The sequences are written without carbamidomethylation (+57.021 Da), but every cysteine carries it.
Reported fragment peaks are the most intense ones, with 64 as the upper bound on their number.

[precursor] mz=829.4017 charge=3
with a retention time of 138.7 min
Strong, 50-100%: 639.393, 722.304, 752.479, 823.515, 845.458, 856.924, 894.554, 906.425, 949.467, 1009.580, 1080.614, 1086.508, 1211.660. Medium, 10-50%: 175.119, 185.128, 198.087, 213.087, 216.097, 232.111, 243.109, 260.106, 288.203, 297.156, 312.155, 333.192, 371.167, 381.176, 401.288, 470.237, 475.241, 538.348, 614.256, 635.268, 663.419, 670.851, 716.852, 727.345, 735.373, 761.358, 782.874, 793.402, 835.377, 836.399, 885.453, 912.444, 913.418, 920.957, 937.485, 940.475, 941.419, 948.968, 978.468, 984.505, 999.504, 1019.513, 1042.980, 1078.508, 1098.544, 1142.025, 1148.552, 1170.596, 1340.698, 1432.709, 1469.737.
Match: VSQSEDQGWEEMADAAITHLLR
Match confidence: 90%
PTMs: none
Precursor error: +11.6 ppm
Matched intensity: 52%
Bond coverage: 18 of 21
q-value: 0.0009
Neutral mass: 2485.183 Da
Residues whose order the peaks leave open: V1-Q3, G8-W9
Annotated peaks: {"639.393": "y5", "1080.614": "y10", "1009.580": "y9", "1086.508": "y19 2+", "823.515": "y7", "894.554": "y8", "856.924": "y15 2+", "752.479": "y6", "1211.660": "y11", "175.119": "y1", "1340.698": "y12", "912.444": "y16-NH3 2+", "216.097": "int SQ", "538.348": "y4", "978.468": "y17 2+", "297.156": "b3-H2O", "1469.737": "y13", "735.373": "y13 2+", "401.288": "y3", "185.128": "int AI", "288.203": "y2", "1042.980": "y18 2+", "670.851": "y12 2+", "920.957": "y16 2+", "198.087": "int SQ-H2O", "1142.025": "y20-NH3 2+"}

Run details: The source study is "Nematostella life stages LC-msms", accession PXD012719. The material is from Nematostella vectensis. Digestion enzyme: trypsin. Run on Q Exactive, fragmented with HCD.